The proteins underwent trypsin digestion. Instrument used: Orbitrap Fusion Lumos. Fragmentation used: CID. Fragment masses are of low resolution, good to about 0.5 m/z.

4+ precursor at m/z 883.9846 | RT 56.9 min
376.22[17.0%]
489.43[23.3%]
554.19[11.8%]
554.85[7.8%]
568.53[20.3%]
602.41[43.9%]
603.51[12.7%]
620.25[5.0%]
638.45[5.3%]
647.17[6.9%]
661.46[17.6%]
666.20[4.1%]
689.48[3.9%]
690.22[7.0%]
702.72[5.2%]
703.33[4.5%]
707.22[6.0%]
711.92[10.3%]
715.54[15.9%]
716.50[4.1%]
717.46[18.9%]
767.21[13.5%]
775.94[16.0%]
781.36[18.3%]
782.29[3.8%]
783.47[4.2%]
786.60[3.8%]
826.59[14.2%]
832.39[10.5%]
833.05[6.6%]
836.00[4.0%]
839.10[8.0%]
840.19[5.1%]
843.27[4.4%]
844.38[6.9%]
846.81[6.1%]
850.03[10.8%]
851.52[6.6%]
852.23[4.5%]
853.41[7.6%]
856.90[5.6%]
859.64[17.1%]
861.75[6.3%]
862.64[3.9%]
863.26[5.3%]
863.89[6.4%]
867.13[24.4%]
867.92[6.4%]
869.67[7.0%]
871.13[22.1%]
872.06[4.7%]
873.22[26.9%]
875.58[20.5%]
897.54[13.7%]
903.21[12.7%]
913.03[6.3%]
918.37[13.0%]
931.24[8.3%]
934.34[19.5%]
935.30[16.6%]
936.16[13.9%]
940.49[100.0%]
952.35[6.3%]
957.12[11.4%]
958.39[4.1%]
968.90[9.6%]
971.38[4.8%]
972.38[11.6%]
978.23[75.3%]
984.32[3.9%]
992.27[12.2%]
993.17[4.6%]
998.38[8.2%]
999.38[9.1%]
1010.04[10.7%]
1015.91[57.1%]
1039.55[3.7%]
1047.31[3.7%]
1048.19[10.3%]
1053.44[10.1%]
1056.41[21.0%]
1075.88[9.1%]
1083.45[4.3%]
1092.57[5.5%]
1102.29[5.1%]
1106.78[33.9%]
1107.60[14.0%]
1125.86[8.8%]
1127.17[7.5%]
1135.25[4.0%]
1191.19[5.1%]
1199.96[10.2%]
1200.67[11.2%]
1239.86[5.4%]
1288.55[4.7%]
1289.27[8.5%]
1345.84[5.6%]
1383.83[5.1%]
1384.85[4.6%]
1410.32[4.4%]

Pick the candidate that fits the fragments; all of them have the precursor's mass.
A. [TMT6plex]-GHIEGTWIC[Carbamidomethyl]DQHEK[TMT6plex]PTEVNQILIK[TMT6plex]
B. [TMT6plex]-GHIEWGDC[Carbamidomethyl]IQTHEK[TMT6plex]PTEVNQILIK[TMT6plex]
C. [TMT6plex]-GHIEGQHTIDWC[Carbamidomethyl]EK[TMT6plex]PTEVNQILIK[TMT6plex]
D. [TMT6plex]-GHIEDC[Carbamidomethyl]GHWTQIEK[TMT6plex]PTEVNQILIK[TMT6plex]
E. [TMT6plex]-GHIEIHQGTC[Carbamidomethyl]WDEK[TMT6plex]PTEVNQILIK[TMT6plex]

Candidate D.

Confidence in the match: 99%
Ion assignments: 376.22 [y1] | 489.43 [y2] | 568.53 [b8 2+] | 602.41 [y3] | 603.51 [y3 isotope] | 661.46 [b9 2+] | 711.92 [b10 2+] | 715.54 [y4] | 716.50 [y4 isotope] | 775.94 [b11 2+] | 781.36 [b5] | 782.29 [b5 isotope] | 826.59 [b17 3+ or y5-NH3] | 832.39 [b12 2+] | 871.13 [y11 2+] | 918.37 [y19 3+] | 940.49 [b20 3+ or y6-NH3] | 978.23 [b21 3+] | 992.27 [y13 2+] | 998.38 [b7] | 1015.91 [b22 3+] | 1053.44 [b23 3+] | 1056.41 [y14 2+] | 1075.88 [b14 2+] | 1106.78 [y15 2+] | 1199.96 [y16 2+] | 1383.83 [y10] | 1384.85 [y10 isotope]